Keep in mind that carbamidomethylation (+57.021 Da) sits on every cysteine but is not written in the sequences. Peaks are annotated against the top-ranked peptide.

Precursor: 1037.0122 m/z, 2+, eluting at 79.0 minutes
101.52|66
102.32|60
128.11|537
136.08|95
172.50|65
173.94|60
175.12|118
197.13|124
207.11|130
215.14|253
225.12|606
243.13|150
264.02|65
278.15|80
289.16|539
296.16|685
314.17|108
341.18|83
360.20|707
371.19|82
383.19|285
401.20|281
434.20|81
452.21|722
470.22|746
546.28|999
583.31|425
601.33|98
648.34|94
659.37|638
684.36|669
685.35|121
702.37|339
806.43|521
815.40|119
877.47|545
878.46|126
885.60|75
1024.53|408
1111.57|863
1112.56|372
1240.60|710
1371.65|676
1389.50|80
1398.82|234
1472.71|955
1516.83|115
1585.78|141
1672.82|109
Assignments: y1 +R at 175.12, y3 +GG at 289.16, y4 +A at 360.20, y5 +W at 546.28, y6 +L at 659.37, y7 +F at 806.43, y8 +A at 877.47, y9 +F at 1024.53, y10 +S at 1111.57, y11 +E at 1240.60, y12 +M at 1371.65, y13 +T at 1472.71, y14 +L at 1585.78, y15 +S at 1672.82, b2 +(ac)-LS at 243.13, b3 +A at 314.17, b4 +S at 401.20, b6 +SL at 601.33, b7 +T at 702.37, b2-H2O at 225.12, b3-H2O at 296.16, b4-H2O at 383.19, b5-H2O at 470.22, b6-H2O at 583.31, b7-H2O at 684.36, b8-H2O at 815.40, a1 at 128.11, a2 at 215.14
Top hit: (ac)-LSASSLTMESFAFLWAGGR - good
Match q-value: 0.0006 | Protein's organism: Homo sapiens | Neutral mass: 2072.010 Da

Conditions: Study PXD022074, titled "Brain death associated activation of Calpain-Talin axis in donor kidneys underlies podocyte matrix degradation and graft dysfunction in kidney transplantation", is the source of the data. Sample species: Homo sapiens. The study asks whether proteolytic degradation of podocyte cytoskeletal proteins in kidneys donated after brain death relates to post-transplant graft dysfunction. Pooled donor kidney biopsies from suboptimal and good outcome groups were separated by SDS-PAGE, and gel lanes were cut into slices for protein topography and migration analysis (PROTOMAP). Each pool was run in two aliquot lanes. Experimental condition: run type: fraction series; material: kidney cortex biopsy, pooled; fraction: gel slice 07. enzyme=trypsin. Mass spectrometer: Q Exactive HF.